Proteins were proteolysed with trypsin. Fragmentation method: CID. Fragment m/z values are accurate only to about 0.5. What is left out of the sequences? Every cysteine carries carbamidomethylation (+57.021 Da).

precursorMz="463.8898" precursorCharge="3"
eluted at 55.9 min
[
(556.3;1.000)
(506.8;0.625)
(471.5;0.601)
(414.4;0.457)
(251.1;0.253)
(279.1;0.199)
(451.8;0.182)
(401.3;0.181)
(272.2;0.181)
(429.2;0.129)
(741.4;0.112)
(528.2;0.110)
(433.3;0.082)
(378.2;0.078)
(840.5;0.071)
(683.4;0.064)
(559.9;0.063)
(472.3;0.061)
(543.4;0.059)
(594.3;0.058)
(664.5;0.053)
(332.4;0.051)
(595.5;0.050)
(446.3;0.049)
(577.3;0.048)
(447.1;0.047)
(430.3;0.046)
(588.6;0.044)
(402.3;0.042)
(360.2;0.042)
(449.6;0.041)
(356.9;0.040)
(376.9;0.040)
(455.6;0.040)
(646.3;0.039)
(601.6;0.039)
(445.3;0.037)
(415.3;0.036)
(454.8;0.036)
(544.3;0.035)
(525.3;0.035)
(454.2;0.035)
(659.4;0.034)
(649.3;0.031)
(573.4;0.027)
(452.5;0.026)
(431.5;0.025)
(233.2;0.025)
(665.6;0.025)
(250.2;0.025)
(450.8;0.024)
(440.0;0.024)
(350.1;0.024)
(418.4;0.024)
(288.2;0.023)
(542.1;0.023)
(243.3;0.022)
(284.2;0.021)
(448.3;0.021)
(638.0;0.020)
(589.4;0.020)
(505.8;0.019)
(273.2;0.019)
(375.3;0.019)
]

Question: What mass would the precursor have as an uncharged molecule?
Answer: Neutral mass: 1388.648 Da; formula: (m/z − 1.00728) × 3.

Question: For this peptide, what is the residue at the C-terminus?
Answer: It is arginine (R).

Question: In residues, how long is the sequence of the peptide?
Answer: 11 residues long.

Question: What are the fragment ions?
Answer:
- y(2), 272.2
- y(7)^2, 433.3
- y(8)^2, 506.8
- y(9)^2, 556.3
- b(2), 279.1
- b(3), 378.2
- b(4), 525.3
- a(2), 251.1
- a(3), 350.1

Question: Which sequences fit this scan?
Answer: DYVFINNHDPR (0.99)

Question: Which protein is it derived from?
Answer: Uncharacterized protein (NWMN_0842, A0A0H3K7S4), residues 112 to 122.